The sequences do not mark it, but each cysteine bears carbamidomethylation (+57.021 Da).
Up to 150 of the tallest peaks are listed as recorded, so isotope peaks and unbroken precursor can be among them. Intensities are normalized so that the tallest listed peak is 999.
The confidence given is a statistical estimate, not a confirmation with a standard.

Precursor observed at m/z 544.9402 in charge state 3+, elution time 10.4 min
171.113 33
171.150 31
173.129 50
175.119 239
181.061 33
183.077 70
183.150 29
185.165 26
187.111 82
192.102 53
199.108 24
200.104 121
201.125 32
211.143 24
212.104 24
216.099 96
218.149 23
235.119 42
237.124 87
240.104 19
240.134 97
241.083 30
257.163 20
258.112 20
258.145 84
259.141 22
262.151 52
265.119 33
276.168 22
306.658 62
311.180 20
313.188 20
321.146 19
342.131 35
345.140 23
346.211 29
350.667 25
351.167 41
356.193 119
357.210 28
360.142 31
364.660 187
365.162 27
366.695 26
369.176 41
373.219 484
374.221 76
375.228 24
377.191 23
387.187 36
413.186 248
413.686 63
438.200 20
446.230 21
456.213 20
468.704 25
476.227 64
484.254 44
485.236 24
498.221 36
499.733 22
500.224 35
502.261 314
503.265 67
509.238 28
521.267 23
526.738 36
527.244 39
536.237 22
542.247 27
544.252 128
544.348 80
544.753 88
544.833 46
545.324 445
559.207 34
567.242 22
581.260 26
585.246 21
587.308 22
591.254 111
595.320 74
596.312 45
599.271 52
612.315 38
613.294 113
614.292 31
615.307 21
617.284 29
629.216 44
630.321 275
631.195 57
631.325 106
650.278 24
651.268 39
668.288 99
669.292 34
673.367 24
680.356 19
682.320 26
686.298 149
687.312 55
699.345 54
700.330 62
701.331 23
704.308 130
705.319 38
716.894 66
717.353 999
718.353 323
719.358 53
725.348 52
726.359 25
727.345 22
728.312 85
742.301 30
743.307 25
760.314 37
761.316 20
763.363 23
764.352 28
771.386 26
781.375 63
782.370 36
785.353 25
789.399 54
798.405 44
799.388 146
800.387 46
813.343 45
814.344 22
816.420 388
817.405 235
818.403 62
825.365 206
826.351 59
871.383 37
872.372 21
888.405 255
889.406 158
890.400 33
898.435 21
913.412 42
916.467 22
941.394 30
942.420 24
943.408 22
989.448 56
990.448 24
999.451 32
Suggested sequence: EKEETSIVSQEPTR
ID confidence: confident
Other possibilities: -
Mods: none | Chemical formula: C67H113N19O28 | Mass error: -0.9 ppm | Share of listed intensity explained: 49% | Cleavages seen: 11 of 13 | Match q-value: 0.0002
Peaks accounted for: 175.119 [y1] | 276.168 [y2] | 373.219 [y3] | 187.111 [y3^2] | 502.261 [y4] | 630.321 [y5] | 717.353 [y6] | 816.420 [y7] | 258.145 [b2] | 387.187 [b3] | 617.284 [b5] | 704.308 [b6] | 916.467 [b8] | 259.141 [y2-17] | 356.193 [y3-17] | 484.254 [y4-18] | 485.236 [y4-17] | 612.315 [y5-18] | 613.294 [y5-17] | 306.658 [y5-18^2] | 699.345 [y6-18] | 700.330 [y6-17] | 350.667 [y6-17^2] | 798.405 [y7-18] | 615.307 [y11-17^2] | 240.134 [b2-18] | 369.176 [b3-18] | 498.221 [b4-18] | 599.271 [b5-18] | 686.298 [b6-18] | 799.388 [b7-18] | 171.113 [internal PT-28] | 173.129 [internal SI-28] | 199.108 [internal PT] | 201.125 [internal SI] | 216.099 [internal SQ] | 342.131 [internal EET-18] | 345.140 [internal SQE] | 360.142 [internal EET] | 374.221 [y3 isotope] | 375.228 [y3 2nd isotope] | 503.265 [y4 isotope] | 614.292 [y5-17 isotope] | 631.325 [y5 isotope] | 701.331 [y6-17 isotope] | 718.353 [y6 isotope] | 719.358 [y6 2nd isotope] | 800.387 [b7-18 isotope]

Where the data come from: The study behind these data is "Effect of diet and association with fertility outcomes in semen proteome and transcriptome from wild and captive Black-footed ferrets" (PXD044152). Derived from Mustela nigripes. Digested with trypsin.